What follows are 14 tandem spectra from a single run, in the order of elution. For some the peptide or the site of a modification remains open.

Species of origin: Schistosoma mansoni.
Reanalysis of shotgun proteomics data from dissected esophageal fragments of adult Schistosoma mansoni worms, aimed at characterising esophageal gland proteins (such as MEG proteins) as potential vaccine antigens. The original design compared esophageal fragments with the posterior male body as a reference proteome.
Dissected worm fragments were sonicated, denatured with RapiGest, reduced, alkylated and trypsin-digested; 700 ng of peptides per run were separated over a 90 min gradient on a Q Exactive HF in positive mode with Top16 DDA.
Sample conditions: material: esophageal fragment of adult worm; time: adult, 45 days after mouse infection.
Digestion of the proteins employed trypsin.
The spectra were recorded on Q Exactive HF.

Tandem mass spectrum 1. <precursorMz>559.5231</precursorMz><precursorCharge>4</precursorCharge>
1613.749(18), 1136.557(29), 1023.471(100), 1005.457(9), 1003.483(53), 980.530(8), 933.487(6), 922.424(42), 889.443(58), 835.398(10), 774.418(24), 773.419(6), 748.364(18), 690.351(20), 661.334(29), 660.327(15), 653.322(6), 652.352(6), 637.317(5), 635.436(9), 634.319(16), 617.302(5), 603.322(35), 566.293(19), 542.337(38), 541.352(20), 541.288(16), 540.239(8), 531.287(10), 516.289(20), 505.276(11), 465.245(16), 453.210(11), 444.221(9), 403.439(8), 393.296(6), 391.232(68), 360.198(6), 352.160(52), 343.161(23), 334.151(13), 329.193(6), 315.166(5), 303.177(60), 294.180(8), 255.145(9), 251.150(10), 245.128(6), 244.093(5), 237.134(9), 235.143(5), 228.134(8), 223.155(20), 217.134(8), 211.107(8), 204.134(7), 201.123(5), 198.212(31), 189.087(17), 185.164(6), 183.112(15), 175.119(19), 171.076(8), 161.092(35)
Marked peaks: y1 175.119, y3 360.198, y5 516.289, y6 603.322, y7 690.351, b6 652.352
Sequence: RLTGSHETSSINDFSSGVANR [90%]

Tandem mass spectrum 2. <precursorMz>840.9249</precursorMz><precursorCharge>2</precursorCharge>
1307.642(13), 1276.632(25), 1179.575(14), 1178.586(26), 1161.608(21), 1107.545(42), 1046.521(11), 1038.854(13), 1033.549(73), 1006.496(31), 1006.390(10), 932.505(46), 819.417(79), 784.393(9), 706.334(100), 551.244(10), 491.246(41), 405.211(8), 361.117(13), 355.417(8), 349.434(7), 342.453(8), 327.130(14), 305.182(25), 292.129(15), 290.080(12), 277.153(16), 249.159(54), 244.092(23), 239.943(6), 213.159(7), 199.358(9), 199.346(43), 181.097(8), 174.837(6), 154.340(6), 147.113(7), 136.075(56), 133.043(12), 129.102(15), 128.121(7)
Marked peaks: y1 147.113, y3 305.182, y5 491.246, y7 706.334, y8 819.417, y9 932.505, y10 1033.549, y12 1161.608, y13 1276.632, b2 277.153, b3 405.211, y1-H2O 129.102, a2 249.159, internal QD 244.092, internal YQ 292.129, immonium Y 136.075
Sequence: IYQDGATIISQGETGK [99%]

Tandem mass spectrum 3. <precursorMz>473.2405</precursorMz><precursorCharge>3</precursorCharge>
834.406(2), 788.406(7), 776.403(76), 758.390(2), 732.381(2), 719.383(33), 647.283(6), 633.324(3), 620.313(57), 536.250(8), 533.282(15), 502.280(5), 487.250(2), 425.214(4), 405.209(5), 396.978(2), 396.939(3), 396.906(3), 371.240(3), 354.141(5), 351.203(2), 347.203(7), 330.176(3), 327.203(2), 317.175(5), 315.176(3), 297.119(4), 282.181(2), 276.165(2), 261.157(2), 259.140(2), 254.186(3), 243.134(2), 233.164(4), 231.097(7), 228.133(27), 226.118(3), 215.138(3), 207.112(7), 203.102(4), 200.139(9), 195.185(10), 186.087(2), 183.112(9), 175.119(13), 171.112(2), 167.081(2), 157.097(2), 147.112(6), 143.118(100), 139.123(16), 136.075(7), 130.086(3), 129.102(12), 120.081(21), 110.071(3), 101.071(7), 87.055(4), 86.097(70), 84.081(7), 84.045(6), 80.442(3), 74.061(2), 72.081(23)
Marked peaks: y1 147.112, y1^2+ 74.061, y2 261.157, y4 405.209, y5 536.250, y8 834.406, y1-H2O 129.102, y1-NH3 130.086, y3-H2O 330.176, y6-NH3 647.283, b3-H2O 297.119, b4-H2O 354.141, internal GVIG 327.203, immonium V 72.081, immonium E-H2O 84.045, immonium K-NH3 84.081, immonium L/I 86.097, immonium N 87.055, immonium Q 101.071
Sequence: EGQGVIGLQMGSNK [90%]

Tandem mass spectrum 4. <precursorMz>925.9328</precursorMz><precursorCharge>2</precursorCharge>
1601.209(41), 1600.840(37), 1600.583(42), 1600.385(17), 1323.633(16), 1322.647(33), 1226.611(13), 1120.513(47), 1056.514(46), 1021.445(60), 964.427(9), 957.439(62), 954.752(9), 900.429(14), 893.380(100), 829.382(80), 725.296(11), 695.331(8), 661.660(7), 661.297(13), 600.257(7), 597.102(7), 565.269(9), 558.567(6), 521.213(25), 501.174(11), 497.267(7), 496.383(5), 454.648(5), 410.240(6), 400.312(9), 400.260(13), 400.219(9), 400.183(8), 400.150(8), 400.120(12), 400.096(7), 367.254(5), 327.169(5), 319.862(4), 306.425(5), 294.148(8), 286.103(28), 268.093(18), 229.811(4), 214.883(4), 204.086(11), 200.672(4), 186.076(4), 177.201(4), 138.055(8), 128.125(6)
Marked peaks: y2 294.148, y5 565.269, y6 725.296, y8 893.380, y9 964.427, y10 1021.445, y11 1120.513, y6-CH4SO 661.297, y8-CH4SO 829.382, y9-CH4SO 900.429, y11-CH4SO 1056.514, b3-H2O 286.103, b7-H2O 600.257, internal PAC[+57.0215]GD 501.174
Sequence: DTSVGTGLVGAPAC[+57.0215]GDVM[+15.9949]K [90%]

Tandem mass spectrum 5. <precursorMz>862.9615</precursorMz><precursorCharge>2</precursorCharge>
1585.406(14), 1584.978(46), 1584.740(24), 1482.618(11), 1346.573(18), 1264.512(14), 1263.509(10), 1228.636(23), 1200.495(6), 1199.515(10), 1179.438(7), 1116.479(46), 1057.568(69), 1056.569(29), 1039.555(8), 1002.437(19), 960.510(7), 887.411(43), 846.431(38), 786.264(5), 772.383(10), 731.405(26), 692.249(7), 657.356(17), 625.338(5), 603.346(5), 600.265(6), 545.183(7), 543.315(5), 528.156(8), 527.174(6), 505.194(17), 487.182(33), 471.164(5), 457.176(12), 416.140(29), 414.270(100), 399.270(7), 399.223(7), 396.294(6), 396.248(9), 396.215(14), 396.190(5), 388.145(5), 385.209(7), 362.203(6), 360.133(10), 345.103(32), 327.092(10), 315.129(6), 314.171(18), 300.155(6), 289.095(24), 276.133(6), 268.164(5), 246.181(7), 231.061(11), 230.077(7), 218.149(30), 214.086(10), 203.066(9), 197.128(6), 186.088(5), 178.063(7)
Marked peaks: y3 362.203, y6 603.346, y8 731.405, y9 846.431, y11 1056.569, b3 314.171, b4 385.209, y7-NH3 657.356
Sequence: VVDALGNPIDGAGAINTK [90%]
Likely also present: DDNAEFQC[+57.0215]QAFM[+15.9949]NDDDNEPVAK (3+, m/z 863.68): y2 218.149, b2 231.061, b3 345.103, y4 414.270, b4 416.140, y5 543.315, b5 545.183, b6 692.249, y7 772.383, y8 887.411, y9 1002.437, y10 1116.479, b10 1179.438, y11 1263.509

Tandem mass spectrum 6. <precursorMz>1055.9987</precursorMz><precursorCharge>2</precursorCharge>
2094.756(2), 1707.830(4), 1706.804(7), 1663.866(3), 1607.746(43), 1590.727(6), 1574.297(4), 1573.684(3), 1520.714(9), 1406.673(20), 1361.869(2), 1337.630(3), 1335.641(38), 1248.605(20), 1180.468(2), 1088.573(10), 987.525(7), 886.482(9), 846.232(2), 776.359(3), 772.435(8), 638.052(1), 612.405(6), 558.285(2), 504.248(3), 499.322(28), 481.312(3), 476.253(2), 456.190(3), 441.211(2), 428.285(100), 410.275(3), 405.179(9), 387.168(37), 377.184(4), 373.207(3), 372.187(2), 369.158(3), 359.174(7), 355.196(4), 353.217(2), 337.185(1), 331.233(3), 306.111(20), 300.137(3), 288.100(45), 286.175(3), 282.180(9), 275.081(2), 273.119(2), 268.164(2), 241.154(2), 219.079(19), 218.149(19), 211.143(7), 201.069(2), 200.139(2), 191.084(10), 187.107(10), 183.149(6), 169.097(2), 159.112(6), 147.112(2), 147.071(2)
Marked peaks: y1 147.112, y2 218.149, y3 331.233, y4 428.285, y5 499.322, y6 612.405, y7 772.435, y8 886.482, y9 987.525, y10 1088.573, y11 1248.605, y12 1335.641, y13 1406.673, y14 1520.714, y15 1607.746, y16 1706.804, b2 219.079, b3 306.111, b4 405.179, b5 504.248, b8 776.359, y2-H2O 200.139, y4-H2O 410.275, y15-NH3 1590.727, b2-H2O 201.069, b3-H2O 288.100, b4-H2O 387.168, a2 191.084, a4 377.184, a5 476.253, internal SV-CO 159.112, internal AP 169.097, internal PL-CO 183.149, internal SV 187.107, internal PL 211.143, internal SVV-H2O 268.164, internal SNA 273.119, internal NC[+57.0215] 275.081, internal LAP 282.180, internal SVV 286.175, internal APLA 353.217, internal VSNA 372.187, internal SVVS 373.207
Sequence: SMSVVSNASC[+57.0215]TTNC[+57.0215]LAPLAK [99%]

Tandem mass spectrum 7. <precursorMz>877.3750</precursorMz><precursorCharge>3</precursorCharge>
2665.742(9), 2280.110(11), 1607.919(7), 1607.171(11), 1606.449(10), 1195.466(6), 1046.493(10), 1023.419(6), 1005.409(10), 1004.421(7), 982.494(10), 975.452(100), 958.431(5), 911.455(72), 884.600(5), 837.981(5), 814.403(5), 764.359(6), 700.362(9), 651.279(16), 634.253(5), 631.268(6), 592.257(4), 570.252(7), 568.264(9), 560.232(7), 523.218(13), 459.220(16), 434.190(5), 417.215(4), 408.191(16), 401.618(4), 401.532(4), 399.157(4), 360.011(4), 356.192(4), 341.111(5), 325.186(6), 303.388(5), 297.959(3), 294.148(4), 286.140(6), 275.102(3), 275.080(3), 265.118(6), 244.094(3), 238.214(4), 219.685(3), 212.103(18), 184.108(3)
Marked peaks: y2 294.148, y3 408.191, y4 523.218, y5 651.279, y6 764.359, y8 975.452, y9 1046.493, y4-CH4SO 459.220, y5-NH3 634.253, y6-CH4SO 700.362, y7-CH4SO 814.403, y8-CH4SO 911.455, y8-NH3 958.431, y9-CH4SO 982.494, b2-H2O 275.102, b5-H2O 560.232, b6-H2O 631.268, b9-H2O 1004.421, a2 265.118, internal PN-CO 184.108, internal PN 212.103, internal QD 244.094, internal C[+57.0215]N 275.080, internal GLD 286.140, internal PNI 325.186, internal NIQ 356.192
Sequence: EYGLDAC[+57.0215]NVGDEGGFAPNIQDNM[+15.9949]K [90%]

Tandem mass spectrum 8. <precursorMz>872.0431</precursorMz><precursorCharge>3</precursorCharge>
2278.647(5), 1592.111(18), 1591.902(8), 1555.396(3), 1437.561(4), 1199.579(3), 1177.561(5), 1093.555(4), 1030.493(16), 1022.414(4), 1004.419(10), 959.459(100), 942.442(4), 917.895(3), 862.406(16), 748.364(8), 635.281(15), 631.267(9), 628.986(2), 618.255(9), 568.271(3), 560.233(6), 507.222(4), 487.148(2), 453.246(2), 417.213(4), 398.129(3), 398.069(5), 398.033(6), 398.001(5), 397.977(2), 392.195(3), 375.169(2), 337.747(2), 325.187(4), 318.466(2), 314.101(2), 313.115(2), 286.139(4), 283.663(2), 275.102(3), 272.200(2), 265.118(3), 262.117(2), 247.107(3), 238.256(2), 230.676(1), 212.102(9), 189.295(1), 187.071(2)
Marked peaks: y3 392.195, y4 507.222, y5 635.281, y6 748.364, y7 862.406, y8 959.459, y9 1030.493, y10 1177.561, b9 1022.414, b14 1437.561, y3-NH3 375.169, y5-NH3 618.255, b2-H2O 275.102, b5-H2O 560.233, b6-H2O 631.267, b9-H2O 1004.419, a2 265.118, internal DA 187.071, internal PN 212.102, internal GGF 262.117, internal GLD 286.139, internal PNI 325.187, internal PNIQ 453.246, internal PNIQD 568.271
Sequence: EYGLDAC[+57.0215]NVGDEGGFAPNIQDNMK [90%]

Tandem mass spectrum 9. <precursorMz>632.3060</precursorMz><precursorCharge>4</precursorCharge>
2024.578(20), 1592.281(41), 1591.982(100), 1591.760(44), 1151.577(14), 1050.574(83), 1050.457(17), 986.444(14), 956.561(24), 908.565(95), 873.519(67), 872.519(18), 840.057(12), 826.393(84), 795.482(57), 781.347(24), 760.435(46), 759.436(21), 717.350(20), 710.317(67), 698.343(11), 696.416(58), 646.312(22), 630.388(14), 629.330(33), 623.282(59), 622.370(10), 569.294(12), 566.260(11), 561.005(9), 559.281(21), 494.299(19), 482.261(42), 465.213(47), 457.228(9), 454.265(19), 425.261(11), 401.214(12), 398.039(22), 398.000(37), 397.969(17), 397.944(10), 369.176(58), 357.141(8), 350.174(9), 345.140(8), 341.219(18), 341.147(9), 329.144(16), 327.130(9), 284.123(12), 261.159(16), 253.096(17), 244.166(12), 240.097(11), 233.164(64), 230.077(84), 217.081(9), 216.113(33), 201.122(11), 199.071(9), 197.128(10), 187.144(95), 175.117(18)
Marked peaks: y4 465.213, y5 566.260, y6 623.282, y7 710.317, y8 781.347, b2 261.159, b6 629.330, y4-CH4SO 401.214, y6-CH4SO 559.281, y7-CH4SO 646.312, y8-CH4SO 717.350, y11-H2O 1050.457, a2 233.164
Sequence: IFPAAELSEQISTAGTEASGTGNM[+15.9949]K [90%]

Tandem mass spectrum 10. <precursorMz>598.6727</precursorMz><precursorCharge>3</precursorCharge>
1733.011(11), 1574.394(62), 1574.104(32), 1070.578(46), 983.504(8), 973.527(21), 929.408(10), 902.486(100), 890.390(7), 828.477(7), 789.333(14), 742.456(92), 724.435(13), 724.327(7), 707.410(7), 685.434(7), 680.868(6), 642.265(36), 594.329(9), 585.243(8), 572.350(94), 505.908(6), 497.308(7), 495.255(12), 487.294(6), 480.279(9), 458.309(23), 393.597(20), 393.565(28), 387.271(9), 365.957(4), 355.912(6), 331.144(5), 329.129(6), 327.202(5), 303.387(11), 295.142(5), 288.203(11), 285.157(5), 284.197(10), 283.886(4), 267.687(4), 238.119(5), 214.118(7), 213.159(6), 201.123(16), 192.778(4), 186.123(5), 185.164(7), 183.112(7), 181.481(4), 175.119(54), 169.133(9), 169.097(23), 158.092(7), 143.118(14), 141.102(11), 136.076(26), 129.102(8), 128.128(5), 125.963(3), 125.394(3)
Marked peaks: y1 175.119, y2 288.203, y3 387.271, y4 458.309, y5 572.350, y6 685.434, y7 742.456, y8 902.486, y9 973.527, y10 1070.578, b3 284.197, b5 497.308, b8 724.435, y1-NH3 158.092, b5-NH3 480.279, b8-NH3 707.410, a2 143.118, internal AP-CO 141.102, internal AP 169.097, internal IV-CO 185.164, internal VN-CO 186.123, internal IV 213.159, internal VN 214.118, internal GIN 285.157, internal IVN 327.202, internal PAC[+57.0215] 329.129, internal C[+57.0215]GI 331.144
Sequence: IGIVNVGAPAC[+57.0215]GINAVIR [99%]

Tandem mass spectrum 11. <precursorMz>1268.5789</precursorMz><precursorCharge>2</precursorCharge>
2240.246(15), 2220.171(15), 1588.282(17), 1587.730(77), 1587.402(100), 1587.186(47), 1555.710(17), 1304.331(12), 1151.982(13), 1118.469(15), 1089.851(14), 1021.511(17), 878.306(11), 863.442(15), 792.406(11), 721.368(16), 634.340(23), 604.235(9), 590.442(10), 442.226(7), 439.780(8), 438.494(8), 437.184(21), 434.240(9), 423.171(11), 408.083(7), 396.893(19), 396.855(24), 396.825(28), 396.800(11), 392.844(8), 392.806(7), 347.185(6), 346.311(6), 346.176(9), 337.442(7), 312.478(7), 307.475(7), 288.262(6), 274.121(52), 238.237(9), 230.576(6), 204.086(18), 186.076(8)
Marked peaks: y6 634.340, y7 721.368, y8 792.406, y9 863.442, y11 1021.511, b2 274.121, b3 437.184, internal C[+57.0215]YV 423.171
Sequence: LC[+57.0215]YVALDFEQEM[+15.9949]GTAASSSALEK [90%]

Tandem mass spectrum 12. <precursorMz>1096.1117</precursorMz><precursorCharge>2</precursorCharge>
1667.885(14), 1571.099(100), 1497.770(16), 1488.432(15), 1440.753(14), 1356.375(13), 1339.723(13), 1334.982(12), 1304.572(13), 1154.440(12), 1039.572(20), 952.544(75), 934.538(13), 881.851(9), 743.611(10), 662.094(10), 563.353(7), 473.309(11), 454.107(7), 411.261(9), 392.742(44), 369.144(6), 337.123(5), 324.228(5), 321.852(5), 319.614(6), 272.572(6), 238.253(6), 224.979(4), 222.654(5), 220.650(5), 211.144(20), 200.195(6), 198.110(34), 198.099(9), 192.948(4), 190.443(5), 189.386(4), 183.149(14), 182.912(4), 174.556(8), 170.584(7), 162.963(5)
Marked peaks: y5 473.309, y10 952.544, y11 1039.572, y13 1339.723, y14 1440.753, y15 1497.770, y17 1667.885, b4 411.261, y10-H2O 934.538, b6-H2O 563.353, internal IPI 324.228
Sequence: SIPIIGLGTWNSPPGEVGVAVK [90%]

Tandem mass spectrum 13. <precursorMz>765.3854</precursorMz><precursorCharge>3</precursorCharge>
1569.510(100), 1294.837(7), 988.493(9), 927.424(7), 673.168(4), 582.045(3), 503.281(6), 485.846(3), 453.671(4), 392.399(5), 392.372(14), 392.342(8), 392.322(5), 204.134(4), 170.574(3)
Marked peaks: y2 204.134, y5 503.281, y10 988.493
Sequence: LGTGLDDLNFFIGDEALALDGK [60%]

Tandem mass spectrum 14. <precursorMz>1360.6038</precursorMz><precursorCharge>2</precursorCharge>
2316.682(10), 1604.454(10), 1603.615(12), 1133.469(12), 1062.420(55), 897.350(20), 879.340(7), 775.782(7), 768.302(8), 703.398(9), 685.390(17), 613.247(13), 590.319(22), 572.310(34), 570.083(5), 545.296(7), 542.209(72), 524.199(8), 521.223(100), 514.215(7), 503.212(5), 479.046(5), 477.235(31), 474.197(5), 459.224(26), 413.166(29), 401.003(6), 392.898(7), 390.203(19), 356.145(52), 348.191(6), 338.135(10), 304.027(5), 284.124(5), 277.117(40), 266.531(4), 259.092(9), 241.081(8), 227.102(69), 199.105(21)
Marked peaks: y4 521.223, y9 1062.420, y10 1133.469, b3 348.191, b4 477.235, b5 590.319, b6 703.398, y2-H2O 277.117, y4-H2O 503.212, b4-H2O 459.224, b5-H2O 572.310, b6-H2O 685.390, internal PE-CO 199.105, internal PE 227.102, internal EE-H2O 241.081, internal EE 259.092, internal PEG 284.124, internal EEP-H2O 338.135, internal EEP 356.145, internal IFE 390.203, internal PEGE 413.166, internal PEGEE 542.209
Sequence: SIFEILYATEDGFTAPEGEEPEEF [90%]